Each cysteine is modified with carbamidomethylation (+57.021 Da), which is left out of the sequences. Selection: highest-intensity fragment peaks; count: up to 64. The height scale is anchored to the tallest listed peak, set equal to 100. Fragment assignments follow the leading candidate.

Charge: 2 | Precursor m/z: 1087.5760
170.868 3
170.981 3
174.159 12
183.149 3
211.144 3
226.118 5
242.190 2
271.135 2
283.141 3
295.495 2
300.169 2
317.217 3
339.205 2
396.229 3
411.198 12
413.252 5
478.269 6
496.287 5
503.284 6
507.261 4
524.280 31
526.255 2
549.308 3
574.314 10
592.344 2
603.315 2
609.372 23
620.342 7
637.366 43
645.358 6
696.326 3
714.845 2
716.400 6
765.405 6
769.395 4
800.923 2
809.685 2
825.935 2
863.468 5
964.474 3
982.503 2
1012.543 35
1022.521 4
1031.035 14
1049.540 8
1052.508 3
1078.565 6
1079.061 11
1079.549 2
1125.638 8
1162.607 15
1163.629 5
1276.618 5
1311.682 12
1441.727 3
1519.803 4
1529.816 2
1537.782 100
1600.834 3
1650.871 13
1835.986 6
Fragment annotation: 183.149 is a(2), 211.144 is b(2), 226.118 is int. PQ, 283.141 is int. PQG, 339.205 is b(3), 396.229 is b(4), 411.198 is int. PQGQ, 496.287 is a(5), 503.284 is y(5), 507.261 is b(5)-NH3, 524.280 is b(5), 574.314 is y(6), 609.372 is a(6), 620.342 is b(6)-NH3, 637.366 is b(6), 645.358 is y(7), 716.400 is y(8), 769.395 is y(16)++, 825.935 is y(17)++, 863.468 is b(8), 982.503 is y(20)++, 1012.543 is y(11), 1022.521 is y(21)-NH3++, 1031.035 is y(21)++, 1049.540 is b(10), 1078.565 is precursor-H2O++, 1079.061 is precursor-NH3++, 1125.638 is y(12), 1162.607 is b(11), 1311.682 is y(14), 1441.727 is b(14)-NH3, 1519.803 is y(16)-H2O, 1529.816 is b(15), 1537.782 is y(16), 1600.834 is b(16), 1650.871 is y(17), 1835.986 is y(19)
Possible identities:
  LPQGQLPEGELPAQAAAGADLK - 99%
Modified residues: none
Elemental formula: C95H156N26O32
Calculated monoisotopic mass: 2173.1379 Da
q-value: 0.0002
Protein: Protein AHNAK2 isoform X2 (Ahnak2, A0A9J7FZR3)
Stretches of unproven order: P7-E8, G9-E10, P12-Q14, G18-K22

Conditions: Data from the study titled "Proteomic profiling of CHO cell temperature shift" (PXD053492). In terms of species, the sample is from Cricetulus griseus. Recorded for this sample: strain: CHO-K1 (monoclonal antibody producing); material: cells; medium: SFM-II; treatment: 37 °C (no shift). Proteins were subjected to digestion with trypsin. Spectra were acquired by HCD fragmentation; the instrument was Orbitrap Eclipse.